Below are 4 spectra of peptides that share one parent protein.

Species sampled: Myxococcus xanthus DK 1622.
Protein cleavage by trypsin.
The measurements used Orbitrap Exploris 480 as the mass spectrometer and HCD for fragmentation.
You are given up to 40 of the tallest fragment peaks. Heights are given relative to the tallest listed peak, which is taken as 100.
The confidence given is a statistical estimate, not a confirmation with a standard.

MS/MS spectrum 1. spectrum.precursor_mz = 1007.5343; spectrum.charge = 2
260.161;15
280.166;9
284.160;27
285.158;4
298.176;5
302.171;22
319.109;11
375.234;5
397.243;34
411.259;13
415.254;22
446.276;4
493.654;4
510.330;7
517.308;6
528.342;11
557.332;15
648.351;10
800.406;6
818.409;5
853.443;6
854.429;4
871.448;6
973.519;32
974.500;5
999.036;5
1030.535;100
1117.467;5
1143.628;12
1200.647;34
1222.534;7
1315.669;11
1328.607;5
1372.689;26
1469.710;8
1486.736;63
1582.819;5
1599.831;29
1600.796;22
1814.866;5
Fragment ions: b_3-18 at 284.160 | int. ING at 285.158 | b_3 at 302.171 | y_3 at 375.234 | b_4-18 at 397.243 | b_4 at 415.254 | y_4 at 446.276 | b_5-18 at 510.330 | y_5 at 517.308 | b_5 at 528.342 | y_6 at 648.351 | y_16^2+ at 800.406 | b_9-18 at 853.443 | b_9-17 at 854.429 | b_9 at 871.448 | y_9 at 973.519 | prec-17^2+ at 999.036 | y_10 at 1030.535 | y_11 at 1143.628 | y_12 at 1200.647 | y_13 at 1315.669 | y_14 at 1372.689 | y_15-17 at 1469.710 | y_15 at 1486.736 | y_16-17 at 1582.819 | y_16 at 1599.831
Peptide: TVTIINGDGIGPEVMAATVR, probability 99%

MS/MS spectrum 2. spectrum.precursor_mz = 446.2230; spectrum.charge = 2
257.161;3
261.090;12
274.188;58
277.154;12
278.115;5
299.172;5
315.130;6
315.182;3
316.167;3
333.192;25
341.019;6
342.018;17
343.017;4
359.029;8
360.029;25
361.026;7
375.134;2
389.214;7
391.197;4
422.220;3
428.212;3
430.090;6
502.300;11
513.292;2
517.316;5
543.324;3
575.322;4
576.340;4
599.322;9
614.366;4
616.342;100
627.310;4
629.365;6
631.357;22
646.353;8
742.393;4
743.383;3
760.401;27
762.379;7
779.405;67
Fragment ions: b_2 at 261.090 | y_2-18 at 315.182 | y_2-17 at 316.167 | y_2 at 333.192 | b_3 at 375.134 | y_4 at 517.316 | y_5 at 631.357 | y_6-18 at 742.393 | y_6 at 760.401
Peptide: MENAIWK, probability 98%
Another precursor seems to contribute: IYNLDVR (2+, m/z 446.75): y_2 at 274.188 | b_2 at 277.154 | y_3 at 389.214 | b_3 at 391.197 | y_4 at 502.300 | y_5 at 616.342 | y_6 at 779.405

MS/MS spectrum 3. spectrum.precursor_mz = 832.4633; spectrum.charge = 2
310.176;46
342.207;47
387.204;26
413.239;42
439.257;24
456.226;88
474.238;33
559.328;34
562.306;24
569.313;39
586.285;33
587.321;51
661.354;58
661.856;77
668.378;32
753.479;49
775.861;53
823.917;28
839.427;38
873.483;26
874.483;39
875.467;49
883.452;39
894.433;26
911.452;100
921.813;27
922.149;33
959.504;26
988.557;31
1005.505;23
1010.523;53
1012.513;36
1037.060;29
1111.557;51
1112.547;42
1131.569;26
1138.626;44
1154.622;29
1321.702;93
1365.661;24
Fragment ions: y_2 at 310.176 | b_3 at 342.207 | b_4 at 413.239 | y_7^2+ at 456.226 | y_4 at 586.285 | b_7 at 753.479 | y_7-17 at 894.433 | y_7 at 911.452 | y_8 at 1010.523 | y_9 at 1138.626
Peptide: VLEALKVPLDFEYK, probability 90%

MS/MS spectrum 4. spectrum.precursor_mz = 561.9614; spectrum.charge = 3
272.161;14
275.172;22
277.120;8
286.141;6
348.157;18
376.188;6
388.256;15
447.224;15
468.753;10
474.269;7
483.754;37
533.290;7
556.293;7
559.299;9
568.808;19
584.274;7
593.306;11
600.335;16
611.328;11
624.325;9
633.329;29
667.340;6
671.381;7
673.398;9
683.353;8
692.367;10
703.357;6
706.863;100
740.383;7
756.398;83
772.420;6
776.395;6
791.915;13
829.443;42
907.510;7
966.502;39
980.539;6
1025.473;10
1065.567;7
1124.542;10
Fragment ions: b_3 at 272.161 | y_3 at 275.172 | int. FE at 277.120 | int. FEA at 348.157 | int. VFE at 376.188 | y_4 at 388.256 | int. AVFE at 447.224 | y_10^2+ at 483.754 | y_11^2+ at 533.290 | prec-17^3+ at 556.293 | y_12^2+ at 568.808 | y_6 at 600.335 | y_13-18^2+ at 624.325 | y_13^2+ at 633.329 | y_14^2+ at 706.863 | y_15^2+ at 756.398 | y_8 at 772.420 | y_16^2+ at 791.915 | y_9 at 829.443 | y_10 at 966.502 | y_11 at 1065.567
Peptide: TAVFEAVHGTAPDIAGK, probability 99%

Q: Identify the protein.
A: Isocitrate dehydrogenase, NAD-dependent (MXAN_6337, Q1CYR1).

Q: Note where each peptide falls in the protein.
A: TVTIINGDGIGPEVMAATVR (6-25), VLEALKVPLDFEYK (26-39), TAVFEAVHGTAPDIAGK (255-271), MENAIWK (299-305).

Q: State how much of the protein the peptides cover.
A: 58 of 334 residues, which is 17%.